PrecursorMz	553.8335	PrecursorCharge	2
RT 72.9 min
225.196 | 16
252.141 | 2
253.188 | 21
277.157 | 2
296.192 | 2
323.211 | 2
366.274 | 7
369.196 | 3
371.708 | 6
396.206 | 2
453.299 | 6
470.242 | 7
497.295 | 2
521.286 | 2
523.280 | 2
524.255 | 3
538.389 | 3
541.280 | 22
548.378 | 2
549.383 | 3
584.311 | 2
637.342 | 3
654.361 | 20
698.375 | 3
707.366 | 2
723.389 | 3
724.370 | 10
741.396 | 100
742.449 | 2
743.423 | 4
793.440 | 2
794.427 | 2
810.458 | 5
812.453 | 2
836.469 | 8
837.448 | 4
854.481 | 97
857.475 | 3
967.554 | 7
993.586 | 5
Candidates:
1. [Delta:H(2)C(2)]-ILISLATGHR (0.75)
2. something else (0.25)
Matched peaks: 225.20 a2; 253.19 b2; 366.27 b3; 369.20 y3; 453.30 b4; 470.24 y4; 524.26 y5-NH3; 541.28 y5; 548.38 b5-H2O; 637.34 y6-NH3; 654.36 y6; 723.39 y7-H2O; 724.37 y7-NH3; 741.40 y7; 836.47 y8-H2O; 837.45 y8-NH3; 854.48 y8; 967.55 y9

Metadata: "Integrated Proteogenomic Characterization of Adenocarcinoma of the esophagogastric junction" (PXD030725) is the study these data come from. The biological material was derived from Homo sapiens. Recorded for this sample: material: esophagogastric junction tissue. Digestion of the proteins employed trypsin. The mass spectrometer was autoflex.